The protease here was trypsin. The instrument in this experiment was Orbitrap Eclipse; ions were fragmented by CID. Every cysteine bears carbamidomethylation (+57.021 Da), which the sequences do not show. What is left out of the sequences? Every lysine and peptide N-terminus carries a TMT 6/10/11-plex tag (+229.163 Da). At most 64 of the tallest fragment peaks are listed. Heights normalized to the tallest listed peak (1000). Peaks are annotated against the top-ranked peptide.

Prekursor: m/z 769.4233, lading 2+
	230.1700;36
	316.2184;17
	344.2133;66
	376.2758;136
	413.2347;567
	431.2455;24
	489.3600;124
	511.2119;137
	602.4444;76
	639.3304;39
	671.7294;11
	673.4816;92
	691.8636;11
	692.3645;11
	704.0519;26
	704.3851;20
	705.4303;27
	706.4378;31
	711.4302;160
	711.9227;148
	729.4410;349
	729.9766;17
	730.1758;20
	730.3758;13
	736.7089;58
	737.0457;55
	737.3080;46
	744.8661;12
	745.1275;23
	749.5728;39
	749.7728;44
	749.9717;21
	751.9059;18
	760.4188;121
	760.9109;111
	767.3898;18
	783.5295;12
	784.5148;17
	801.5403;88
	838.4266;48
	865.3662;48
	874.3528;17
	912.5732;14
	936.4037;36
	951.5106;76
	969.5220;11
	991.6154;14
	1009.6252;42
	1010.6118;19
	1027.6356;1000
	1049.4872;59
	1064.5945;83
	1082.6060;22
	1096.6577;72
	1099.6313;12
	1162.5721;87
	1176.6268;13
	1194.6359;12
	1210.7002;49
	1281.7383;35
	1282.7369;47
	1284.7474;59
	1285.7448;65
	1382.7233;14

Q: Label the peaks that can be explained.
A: {"y1+ +K": 376.28, "y2+ +I": 489.36, "y3+ +I": 602.44, "y4+ +A": 673.48, "y5+ +Q": 801.54, "y7+ +PE": 1027.64, "y8+ +S[Phospho]": 1194.64, "b1+ +N": 344.21, "b2+ +S[Phospho]": 511.21, "b4+ +PE": 737.31, "b5+ +Q": 865.37, "b6+ +A": 936.40, "b7+ +I": 1049.49, "b8+ +I": 1162.57, "y5-NH3+": 784.51, "y6-H2O+": 912.57, "y7-H2O+": 1009.63, "y7-NH3+": 1010.61, "y8-H3PO4+": 1096.66, "y8-H2O+": 1176.63, "b2-H3PO4+": 413.23, "b4-H3PO4+": 639.33, "b5-H3PO4+": 767.39, "b6-H3PO4+": 838.43, "b7-H3PO4+": 951.51, "b8-H3PO4+": 1064.59, "a1+": 316.22, "parent-H2O++": 760.42, "parent-NH3++": 760.91, "tag ion": 230.17}

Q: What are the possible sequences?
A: NS[Phospho]PEQAIIK
ID confidence: very high, 99%
Competing matches: none close

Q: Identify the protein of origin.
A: Macro domain-containing protein (PF3D7_0717100, C0H4N1), residues 212 to 220.

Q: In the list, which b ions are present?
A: b1, b2, b4, b5, b6, b7 and b8.